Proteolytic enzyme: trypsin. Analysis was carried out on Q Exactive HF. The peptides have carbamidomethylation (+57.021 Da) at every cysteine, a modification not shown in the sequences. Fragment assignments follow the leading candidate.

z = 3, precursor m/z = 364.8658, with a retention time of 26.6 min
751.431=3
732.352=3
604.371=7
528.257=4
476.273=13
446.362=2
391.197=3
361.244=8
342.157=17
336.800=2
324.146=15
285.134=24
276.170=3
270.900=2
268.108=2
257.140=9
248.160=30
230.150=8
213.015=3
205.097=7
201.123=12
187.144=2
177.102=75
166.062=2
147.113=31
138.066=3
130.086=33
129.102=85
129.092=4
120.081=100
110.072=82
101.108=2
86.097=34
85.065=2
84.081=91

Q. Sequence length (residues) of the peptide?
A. Length: 9 residues.

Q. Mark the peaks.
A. 147.113 (y1); 248.160 (y2); 361.244 (y3); 476.273 (y4); 604.371 (y5); 751.431 (y6); 205.097 (b2); 342.157 (b3); 732.352 (b6); 129.102 (y1-H2O); 130.086 (y1-NH3); 230.150 (y2-H2O); 324.146 (b3-H2O); 177.102 (a2); 257.140 (internal FH-CO); 276.170 (internal FK); 285.134 (internal FH); 391.197 (internal FKD); 528.257 (internal HFKD); 84.081 (imm K-NH3); 86.097 (imm L/I); 101.108 (imm K); 110.072 (imm H); 120.081 (imm F)

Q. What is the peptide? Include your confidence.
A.
* GFHFKDITK [high]

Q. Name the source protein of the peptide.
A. Xylose transport system permease protein XylH (MLI01_25330, A0A4Y4B780, Microbacterium maritypicum), residues 11 to 19 (shared; other genes: 2).

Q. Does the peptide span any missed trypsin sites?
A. It contains 1, located after K5.

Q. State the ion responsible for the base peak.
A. m/z 120.081 is imm F: the immonium ion of phenylalanine.

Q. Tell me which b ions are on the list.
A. b2, b3 and b6.